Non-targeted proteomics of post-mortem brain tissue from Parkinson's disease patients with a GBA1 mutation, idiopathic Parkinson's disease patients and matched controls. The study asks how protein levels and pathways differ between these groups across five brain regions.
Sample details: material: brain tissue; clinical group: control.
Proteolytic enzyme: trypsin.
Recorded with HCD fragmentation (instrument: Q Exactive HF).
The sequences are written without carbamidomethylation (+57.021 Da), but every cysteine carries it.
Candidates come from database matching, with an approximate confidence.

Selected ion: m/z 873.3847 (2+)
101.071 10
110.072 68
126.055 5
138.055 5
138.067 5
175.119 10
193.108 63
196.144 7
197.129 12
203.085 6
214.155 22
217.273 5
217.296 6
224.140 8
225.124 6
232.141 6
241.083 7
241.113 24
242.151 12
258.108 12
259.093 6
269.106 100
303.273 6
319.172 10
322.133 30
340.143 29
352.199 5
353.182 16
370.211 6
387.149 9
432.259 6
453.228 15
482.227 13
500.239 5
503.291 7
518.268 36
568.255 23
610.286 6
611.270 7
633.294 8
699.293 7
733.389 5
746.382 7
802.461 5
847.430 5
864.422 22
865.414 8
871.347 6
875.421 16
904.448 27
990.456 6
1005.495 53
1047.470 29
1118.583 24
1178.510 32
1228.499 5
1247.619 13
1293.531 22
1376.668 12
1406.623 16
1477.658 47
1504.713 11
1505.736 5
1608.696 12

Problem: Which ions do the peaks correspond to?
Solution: {"y1 +R": 175.119, "y4 +TQN": 518.268, "y5 +D": 633.294, "y6 +I": 746.382, "y7 +E": 875.421, "y8 +N(deam)": 990.456, "y9 +G": 1047.470, "y10 +M": 1178.510, "y11 +D": 1293.531, "y12 +L": 1406.623, "y13 +A": 1477.658, "y14 +M": 1608.696, "b2 +HM": 269.106, "b3 +A": 340.143, "b4 +L": 453.228, "b5 +D": 568.255, "b6 +M": 699.293, "b8 +GN(deam)": 871.347, "b11 +EID": 1228.499, "b3-H2O": 322.133, "a2": 241.113, "int. MA": 203.085, "imm. Q": 101.071, "imm. H": 110.072}

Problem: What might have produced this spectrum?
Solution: HMALDMGN(deam)EIDTQNR (confidence 99%)